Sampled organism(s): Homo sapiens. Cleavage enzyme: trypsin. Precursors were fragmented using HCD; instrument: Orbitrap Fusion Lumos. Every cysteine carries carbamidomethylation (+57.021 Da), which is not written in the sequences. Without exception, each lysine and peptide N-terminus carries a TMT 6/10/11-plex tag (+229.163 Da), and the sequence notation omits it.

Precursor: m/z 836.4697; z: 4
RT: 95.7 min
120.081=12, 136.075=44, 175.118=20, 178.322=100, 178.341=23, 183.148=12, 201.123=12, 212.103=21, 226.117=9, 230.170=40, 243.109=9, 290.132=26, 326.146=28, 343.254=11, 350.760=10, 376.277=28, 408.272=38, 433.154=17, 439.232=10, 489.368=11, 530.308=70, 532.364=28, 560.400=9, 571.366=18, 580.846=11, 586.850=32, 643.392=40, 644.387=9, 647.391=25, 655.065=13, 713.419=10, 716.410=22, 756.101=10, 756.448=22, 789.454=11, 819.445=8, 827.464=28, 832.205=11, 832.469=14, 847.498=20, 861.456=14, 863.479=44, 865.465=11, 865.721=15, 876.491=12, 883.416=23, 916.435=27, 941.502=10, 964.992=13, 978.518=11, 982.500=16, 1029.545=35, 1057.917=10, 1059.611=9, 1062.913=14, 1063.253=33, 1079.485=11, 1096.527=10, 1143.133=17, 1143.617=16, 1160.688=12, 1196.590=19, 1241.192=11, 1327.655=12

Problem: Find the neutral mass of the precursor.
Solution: The value is 3341.850 Da, the product of (m/z − 1.00728) and 4.

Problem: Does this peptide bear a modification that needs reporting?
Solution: No, there is none to report.

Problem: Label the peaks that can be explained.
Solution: y1 175.118; y6 716.410; y7 863.479; y8 978.518; y15^2 1029.545; b1 343.254; b2^2 350.760; b3^2 408.272; b5 1059.611; b5^2 530.308; b6^2 586.850; b7^2 643.392; b13^3 756.101; b15^3 827.464; b16^3 876.491; parent-NH3^4 832.205; Imm-F 120.081; Imm-Y 136.075; intact tag 230.170

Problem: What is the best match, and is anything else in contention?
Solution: LKDEDLLPSKYFEVDFPMIVTR 0.99

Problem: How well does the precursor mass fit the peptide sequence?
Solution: Taking 836.4711 as the calculated m/z, the error equals -1.7 ppm.

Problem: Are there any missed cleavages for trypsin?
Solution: missed=2; after K2 and K10.

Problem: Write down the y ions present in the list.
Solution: y1, y6, y7, y8 and y15.

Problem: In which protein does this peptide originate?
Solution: Leucine carboxyl methyltransferase 1 (LCMT1, Q9UIC8), residues 108 to 129.